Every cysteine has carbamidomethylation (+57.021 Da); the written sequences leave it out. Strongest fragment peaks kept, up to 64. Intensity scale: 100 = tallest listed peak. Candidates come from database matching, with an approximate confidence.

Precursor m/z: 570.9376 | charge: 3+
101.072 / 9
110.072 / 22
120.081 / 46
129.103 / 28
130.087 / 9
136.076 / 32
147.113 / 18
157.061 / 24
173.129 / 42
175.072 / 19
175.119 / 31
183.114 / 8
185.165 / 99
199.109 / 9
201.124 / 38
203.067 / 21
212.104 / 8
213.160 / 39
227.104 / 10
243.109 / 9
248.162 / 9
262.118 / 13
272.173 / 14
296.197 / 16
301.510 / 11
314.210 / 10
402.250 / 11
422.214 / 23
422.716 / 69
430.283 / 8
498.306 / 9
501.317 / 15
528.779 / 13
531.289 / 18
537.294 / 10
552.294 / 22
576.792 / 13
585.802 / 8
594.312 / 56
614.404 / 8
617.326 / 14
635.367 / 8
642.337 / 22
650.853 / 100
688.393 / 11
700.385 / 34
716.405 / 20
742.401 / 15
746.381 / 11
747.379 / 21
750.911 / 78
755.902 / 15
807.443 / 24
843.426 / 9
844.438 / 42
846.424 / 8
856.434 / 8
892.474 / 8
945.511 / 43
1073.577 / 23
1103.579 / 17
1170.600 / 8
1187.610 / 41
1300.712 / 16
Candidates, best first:
  SDGSFNPNAWHHITK (90%)
Mods: none
Theoretical neutral mass: 1709.7910 Da
Mass error: -0.0 ppm
Share of listed intensity explained: 16%
Cleavages seen: 7 of 14
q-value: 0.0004
Source protein: RFX5 N-terminal domain-containing protein (A0A1D5P264)
Location: 612-626
Protein's organism: Gallus gallus
Residues whose order the peaks leave open: S1-D2, G3-N6, P7-N8, A9-W10, H12-I13
Marked peaks: 110.072: H immonium | 120.081: F immonium | 129.103: y1-H2O | 130.087: y1-NH3 | 147.113: y1 | 175.072: a2 | 203.067: b2 | 248.162: y2 | 498.306: y4 | 552.294: y9++ | 635.367: y5 | 892.474: y7 | 1103.579: y9

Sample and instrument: Experimental condition: organism: Gallus gallus; fraction: high-pH fraction 7. The proteins underwent trypsin digestion. Instrument: Q Exactive, HCD.